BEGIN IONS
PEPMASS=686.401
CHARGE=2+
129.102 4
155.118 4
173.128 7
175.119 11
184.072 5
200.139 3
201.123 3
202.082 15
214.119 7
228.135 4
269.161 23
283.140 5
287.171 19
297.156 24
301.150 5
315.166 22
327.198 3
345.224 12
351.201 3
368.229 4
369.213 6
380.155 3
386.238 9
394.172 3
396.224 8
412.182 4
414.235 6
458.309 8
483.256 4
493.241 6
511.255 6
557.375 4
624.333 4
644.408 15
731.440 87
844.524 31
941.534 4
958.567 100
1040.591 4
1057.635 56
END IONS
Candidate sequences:
- GGSIVNISSVLGIR, probability 99%
Modifications: none
Chemical formula: C59H106N18O19
Monoisotopic mass: 1370.7882 Da
Explained intensity: 85%
Bonds covered: 10 of 13
From protein: 3-oxoacyl-(Acyl-carrier-protein) reductase (fabG, A0A060HK75)
Taxon: Nitrososphaera viennensis
Observed mass: 1370.787 Da
Marked peaks: y1 175.119; y3 345.224; y4 458.309; y5 557.375; y6 644.408; y7 731.440; y8 844.524; y9 958.567; y10 1057.635; b3 202.082; b4 315.166; b5 414.235; y9-17 941.534; b3-18 184.072; b4-18 297.156; b5-18 396.224; b6-17 511.255; b7-17 624.333; a4 287.171; a5 386.238; int SI-28 173.128; int NI-28 200.139; int SI 201.123; int VN 214.119; int NI 228.135

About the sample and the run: Organism(s): Nitrososphaera viennensis EN76. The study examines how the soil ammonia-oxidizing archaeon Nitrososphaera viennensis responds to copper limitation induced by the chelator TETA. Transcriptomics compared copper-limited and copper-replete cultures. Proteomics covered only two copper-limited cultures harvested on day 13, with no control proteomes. Biomass filtered, bead-beating lysis, TRIzol protein extraction, methanol/acetone wash, in-solution Lys-C/trypsin digestion, desalting; 0.5 µg peptides on EASY-Spray C18, label-free DDA HCD on Q Exactive Plus. The sample: strain: EN76; material: cells; treatment: copper limitation (TETA chelator); time: 13 days; extract: TRIzol protein extract. Enzyme: trypsin. Spectra were acquired on Q Exactive Plus. The software merged each recognised isotope cluster into one peak at charge 1.